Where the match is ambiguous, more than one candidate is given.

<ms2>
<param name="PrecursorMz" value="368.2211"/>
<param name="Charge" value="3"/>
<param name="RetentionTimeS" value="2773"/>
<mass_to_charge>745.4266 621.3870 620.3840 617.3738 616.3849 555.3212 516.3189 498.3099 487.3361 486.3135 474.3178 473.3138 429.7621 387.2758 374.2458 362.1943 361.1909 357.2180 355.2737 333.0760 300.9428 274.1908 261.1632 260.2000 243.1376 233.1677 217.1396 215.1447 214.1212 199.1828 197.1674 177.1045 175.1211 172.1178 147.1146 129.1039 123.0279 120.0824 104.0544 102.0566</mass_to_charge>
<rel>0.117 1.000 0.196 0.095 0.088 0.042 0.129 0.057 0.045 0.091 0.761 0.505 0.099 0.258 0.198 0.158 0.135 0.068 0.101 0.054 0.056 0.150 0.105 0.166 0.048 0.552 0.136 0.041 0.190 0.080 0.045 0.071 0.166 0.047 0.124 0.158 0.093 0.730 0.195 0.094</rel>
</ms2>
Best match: MLLEELAKR
Posterior probability: 0.90
Modified residues: none
Formula: C48H87N13O14S
Monoisotopic mass: 1101.6216 Da
Precursor mass error: +18.0 ppm
Share of listed intensity explained: 13%
Bond coverage: 5 of 8
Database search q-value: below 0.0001
Order taken from the database: M1-L2, L6-K8
Labelled peaks: y1 (175.1211), y4 (487.3361), y5 (616.3849), y6 (745.4266), y7^2+ (429.7621), a2 (217.1396), E immonium (102.0566), M immonium (104.0544)

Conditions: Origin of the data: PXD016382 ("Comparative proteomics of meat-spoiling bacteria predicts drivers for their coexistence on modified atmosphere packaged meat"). Sample details: material: bacterial cells; medium: meat simulation medium; time: exponential growth phase. The digesting enzyme was trypsin. Instrument = Q Exactive HF-X; fragmentation = HCD.